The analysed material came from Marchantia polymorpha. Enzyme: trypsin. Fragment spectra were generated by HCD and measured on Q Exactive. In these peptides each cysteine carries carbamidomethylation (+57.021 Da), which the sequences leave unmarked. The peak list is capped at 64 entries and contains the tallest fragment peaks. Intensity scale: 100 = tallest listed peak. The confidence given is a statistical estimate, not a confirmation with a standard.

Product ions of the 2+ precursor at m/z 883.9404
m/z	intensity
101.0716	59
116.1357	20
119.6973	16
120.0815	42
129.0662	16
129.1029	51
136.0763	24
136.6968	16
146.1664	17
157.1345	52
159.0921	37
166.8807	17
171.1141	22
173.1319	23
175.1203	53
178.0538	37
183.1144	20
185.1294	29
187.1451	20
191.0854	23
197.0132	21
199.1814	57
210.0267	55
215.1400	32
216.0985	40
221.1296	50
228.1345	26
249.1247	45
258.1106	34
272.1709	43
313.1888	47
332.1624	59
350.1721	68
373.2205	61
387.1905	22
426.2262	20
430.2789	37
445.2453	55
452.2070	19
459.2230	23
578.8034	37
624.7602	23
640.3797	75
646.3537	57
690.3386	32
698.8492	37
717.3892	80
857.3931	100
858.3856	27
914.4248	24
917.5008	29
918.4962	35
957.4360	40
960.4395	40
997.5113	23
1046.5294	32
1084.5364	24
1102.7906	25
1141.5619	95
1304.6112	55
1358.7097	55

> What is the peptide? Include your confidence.
TFTIYGSDQNPGITPR
Confidence in the match: confident, 99%

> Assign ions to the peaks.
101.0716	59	imm. Q
116.1357	20	unassigned
119.6973	16	unassigned
120.0815	42	imm. F
129.0662	16	unassigned
129.1029	51	unassigned
136.0763	24	imm. Y
136.6968	16	unassigned
146.1664	17	unassigned
157.1345	52	unassigned
159.0921	37	unassigned
166.8807	17	unassigned
171.1141	22	unassigned
173.1319	23	unassigned
175.1203	53	y1
178.0538	37	unassigned
183.1144	20	unassigned
185.1294	29	unassigned
187.1451	20	unassigned
191.0854	23	unassigned
197.0132	21	unassigned
199.1814	57	unassigned
210.0267	55	unassigned
215.1400	32	unassigned
216.0985	40	unassigned
221.1296	50	a2
228.1345	26	unassigned
249.1247	45	b2
258.1106	34	unassigned
272.1709	43	y2
313.1888	47	unassigned
332.1624	59	b3-18
350.1721	68	b3
373.2205	61	y3
387.1905	22	unassigned
426.2262	20	unassigned
430.2789	37	unassigned
445.2453	55	b4-18
452.2070	19	unassigned
459.2230	23	unassigned
578.8034	37	unassigned
624.7602	23	unassigned
640.3797	75	y6
646.3537	57	unassigned
690.3386	32	unassigned
698.8492	37	unassigned
717.3892	80	unassigned
857.3931	100	unassigned
858.3856	27	unassigned
914.4248	24	unassigned
917.5008	29	unassigned
918.4962	35	unassigned
957.4360	40	unassigned
960.4395	40	unassigned
997.5113	23	y9
1046.5294	32	unassigned
1084.5364	24	y10
1102.7906	25	unassigned
1141.5619	95	y11
1304.6112	55	y12
1358.7097	55	unassigned

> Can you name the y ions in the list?
y1, y2, y3, y6, y9, y10, y11 and y12.